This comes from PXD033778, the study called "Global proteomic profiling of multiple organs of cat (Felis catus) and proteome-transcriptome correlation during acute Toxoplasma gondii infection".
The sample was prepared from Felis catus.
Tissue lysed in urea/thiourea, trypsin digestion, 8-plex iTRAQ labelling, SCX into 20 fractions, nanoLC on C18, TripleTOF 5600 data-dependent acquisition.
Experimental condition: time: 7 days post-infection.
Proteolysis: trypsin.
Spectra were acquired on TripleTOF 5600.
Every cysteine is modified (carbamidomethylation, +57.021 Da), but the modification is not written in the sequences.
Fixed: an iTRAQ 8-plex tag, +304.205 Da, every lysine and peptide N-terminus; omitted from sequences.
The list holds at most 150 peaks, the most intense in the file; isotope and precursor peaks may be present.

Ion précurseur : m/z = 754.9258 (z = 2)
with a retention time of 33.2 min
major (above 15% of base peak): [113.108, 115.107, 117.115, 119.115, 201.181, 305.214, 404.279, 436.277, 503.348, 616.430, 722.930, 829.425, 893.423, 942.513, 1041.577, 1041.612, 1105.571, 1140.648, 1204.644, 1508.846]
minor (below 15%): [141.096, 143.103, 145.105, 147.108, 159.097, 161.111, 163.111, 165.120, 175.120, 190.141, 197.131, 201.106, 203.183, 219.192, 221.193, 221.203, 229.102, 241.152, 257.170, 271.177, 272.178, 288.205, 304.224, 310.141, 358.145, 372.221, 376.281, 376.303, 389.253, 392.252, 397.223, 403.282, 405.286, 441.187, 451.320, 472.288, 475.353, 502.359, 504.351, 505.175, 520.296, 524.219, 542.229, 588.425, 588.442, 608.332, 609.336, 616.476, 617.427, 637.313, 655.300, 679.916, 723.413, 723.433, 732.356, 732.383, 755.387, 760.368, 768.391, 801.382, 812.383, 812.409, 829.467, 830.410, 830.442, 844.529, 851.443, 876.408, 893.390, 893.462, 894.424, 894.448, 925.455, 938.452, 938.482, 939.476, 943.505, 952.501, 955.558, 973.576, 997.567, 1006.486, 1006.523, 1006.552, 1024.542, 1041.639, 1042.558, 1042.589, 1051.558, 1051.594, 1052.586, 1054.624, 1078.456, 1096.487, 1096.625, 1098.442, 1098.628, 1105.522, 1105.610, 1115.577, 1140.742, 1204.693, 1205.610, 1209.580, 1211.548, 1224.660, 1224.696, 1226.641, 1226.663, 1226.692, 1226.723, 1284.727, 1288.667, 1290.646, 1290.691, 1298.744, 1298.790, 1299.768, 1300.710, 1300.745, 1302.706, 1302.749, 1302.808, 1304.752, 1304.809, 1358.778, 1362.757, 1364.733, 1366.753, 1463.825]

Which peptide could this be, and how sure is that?
VVLPMEM[Oxidation]TIR, 0.95

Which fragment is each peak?
113.108 = reporter ion, 115.107 = reporter ion, 117.115 = reporter ion, 119.115 = reporter ion, 175.120 = y1, 271.177 = y2-NH3, 288.205 = y2, 305.214 = cleaved tag, 358.145 = internal PME, 372.221 = y3-NH3, 376.281 = a1, 389.253 = y3, 404.279 = b1, 405.286 = b1 iso1, 472.288 = y4-CH4SO, 475.353 = a2, 503.348 = b2, 504.351 = b2 iso1, 588.442 = a3, 616.430 = b3, 722.930 = p-CH4SO^2, 723.433 = p-CH4SO^2 iso1, 829.425 = y7-CH4SO, 844.529 = b5, 876.408 = y7-NH3, 893.423 = y7, 894.424 = y7 iso1, 942.513 = y8-CH4SO, 955.558 = b6-H2O, 973.576 = b6, 1006.523 = y8, 1041.577 = y9-CH4SO, 1105.571 = y9, 1508.846 = p